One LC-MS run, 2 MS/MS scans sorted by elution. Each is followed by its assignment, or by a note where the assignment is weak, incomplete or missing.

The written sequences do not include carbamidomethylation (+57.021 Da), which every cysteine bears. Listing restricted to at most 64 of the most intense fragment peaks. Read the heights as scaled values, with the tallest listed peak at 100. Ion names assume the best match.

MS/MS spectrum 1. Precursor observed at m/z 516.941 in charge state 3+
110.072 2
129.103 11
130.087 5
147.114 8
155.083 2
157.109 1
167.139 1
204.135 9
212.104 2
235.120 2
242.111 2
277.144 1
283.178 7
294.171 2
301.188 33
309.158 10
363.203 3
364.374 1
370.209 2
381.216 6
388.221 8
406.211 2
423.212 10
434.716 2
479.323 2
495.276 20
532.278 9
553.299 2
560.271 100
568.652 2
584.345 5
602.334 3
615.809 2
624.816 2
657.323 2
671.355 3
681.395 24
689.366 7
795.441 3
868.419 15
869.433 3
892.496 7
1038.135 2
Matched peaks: H immonium (110.07), y1-H2O (129.10), y1-NH3 (130.09), y1 (147.11), PG internal (155.08), y2 (204.14), PN internal (212.10), HP internal (235.12), b2-NH3 (277.14), y3-H2O (283.18), b2 (294.17), y3 (301.19), PPN internal (309.16), y4-H2O (370.21), PPVS internal (381.22), y4 (388.22), PPNP internal (406.21), b3 (423.21), b7 2+ (434.72), y10 2+ (495.28), a4 (532.28), b4 (560.27), y6 (584.35), PPNPPV internal (602.33), b11-H2O 2+ (615.81), b11 2+ (624.82), b5 (657.32), y7 (681.40), y8 (795.44), b7 (868.42), y9 (892.50)
Putative peptide: RHEHPPNPPVSPGK
Posterior probability: 0.99
Cleavages seen: 11 of 13
Residues the ladder does not order: R1-H2, P9-V10

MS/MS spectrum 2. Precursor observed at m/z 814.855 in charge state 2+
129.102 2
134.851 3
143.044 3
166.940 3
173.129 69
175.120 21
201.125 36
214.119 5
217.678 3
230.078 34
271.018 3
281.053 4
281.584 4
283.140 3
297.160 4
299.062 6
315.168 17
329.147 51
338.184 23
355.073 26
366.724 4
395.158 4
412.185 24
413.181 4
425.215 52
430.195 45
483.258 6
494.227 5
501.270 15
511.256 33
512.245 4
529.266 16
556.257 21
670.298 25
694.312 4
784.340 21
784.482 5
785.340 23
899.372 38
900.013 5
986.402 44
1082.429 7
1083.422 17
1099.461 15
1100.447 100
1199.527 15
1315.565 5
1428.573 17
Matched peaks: a2 (173.13), y1 (175.12), b2 (201.13), VN internal (214.12), ND internal (230.08), b3-H2O (297.16), b3 (315.17), VND internal (329.15), y2 (338.18), b4-H2O (412.19), y3 (425.22), b4 (430.20), a5 (501.27), b5-H2O (511.26), b5 (529.27), y4 (556.26), y5 (670.30), y6 (784.34), y7 (899.37), y8 (986.40), y9-H2O (1082.43), y9-NH3 (1083.42), y9 (1100.45), y10 (1199.53), y12 (1428.57)
Putative peptide: TVNDVNSN[Deamidated]NNMSYR
Posterior probability: 0.70
Not ruled out: TVNDVNSNN[Deamidated]NMSYR (0.30)

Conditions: Species: Homo sapiens. The digest was prepared with trypsin. Ion dissociation was performed by HCD.